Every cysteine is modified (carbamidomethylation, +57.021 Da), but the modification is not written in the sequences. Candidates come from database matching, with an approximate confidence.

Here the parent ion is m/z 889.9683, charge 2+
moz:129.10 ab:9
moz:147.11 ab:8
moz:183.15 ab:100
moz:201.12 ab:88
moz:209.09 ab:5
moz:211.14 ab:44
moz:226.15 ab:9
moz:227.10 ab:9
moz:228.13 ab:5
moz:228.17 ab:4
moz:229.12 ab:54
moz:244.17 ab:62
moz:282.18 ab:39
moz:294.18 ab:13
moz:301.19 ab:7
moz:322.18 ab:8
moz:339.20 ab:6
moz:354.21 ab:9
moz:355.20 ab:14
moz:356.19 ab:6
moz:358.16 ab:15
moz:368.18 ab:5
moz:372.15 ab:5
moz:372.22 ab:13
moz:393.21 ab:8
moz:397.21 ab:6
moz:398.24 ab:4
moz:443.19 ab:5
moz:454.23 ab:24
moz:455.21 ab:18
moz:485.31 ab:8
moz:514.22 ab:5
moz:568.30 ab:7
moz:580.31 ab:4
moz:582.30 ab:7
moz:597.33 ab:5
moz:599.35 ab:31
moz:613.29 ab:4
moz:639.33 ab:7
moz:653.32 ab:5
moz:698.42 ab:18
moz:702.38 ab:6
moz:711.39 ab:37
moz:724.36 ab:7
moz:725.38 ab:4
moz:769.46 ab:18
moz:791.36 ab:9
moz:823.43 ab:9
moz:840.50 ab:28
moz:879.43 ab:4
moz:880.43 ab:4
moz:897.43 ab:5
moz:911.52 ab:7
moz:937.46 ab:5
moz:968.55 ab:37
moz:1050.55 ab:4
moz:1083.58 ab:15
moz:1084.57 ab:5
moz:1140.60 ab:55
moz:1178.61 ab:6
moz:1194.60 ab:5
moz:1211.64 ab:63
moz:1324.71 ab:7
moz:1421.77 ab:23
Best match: DIEPIAGDGAAAVNLQPK
Confidence: 0.99
Next best: none
PTMs: none
Chemical formula: C77H127N21O27
Monoisotopic mass: 1777.9210 Da
Intensity explained: 86%
Bonds covered: 16 of 17
Precursor neutral mass: 1777.922 Da
Order not shown by the fragments: D1-I2
Peak annotations: 183.15 = PI-CO internal, 201.12 = a2, 1211.64 = y13, 244.17 = y2, 1140.60 = y12, 229.12 = b2, 211.14 = PI internal, 282.18 = PIA internal, 711.39 = y15 2+, 968.55 = y10, 599.35 = y5, 840.50 = y8, 454.23 = PIAGD internal, 1421.77 = y15, 769.46 = y7, 455.21 = b4, 698.42 = y6, 1083.58 = y11, 358.16 = b3, 355.20 = y3-NH3, 372.22 = y3, 226.15 = y2-H2O, 129.10 = y1-H2O, 227.10 = EP internal, 354.21 = y3-H2O, 485.31 = y4, 147.11 = y1, 1324.71 = y14, 568.30 = b5, 911.52 = y9, 639.33 = b6, 339.20 = LQP internal, 702.38 = y15-H2O 2+, 356.19 = NLQ internal, 1194.60 = y13-NH3, 228.13 = NL internal, 209.09 = EP-H2O internal, 398.24 = AVNL internal

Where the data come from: The proteins were cleaved with trypsin. Instrument: Q Exactive, HCD.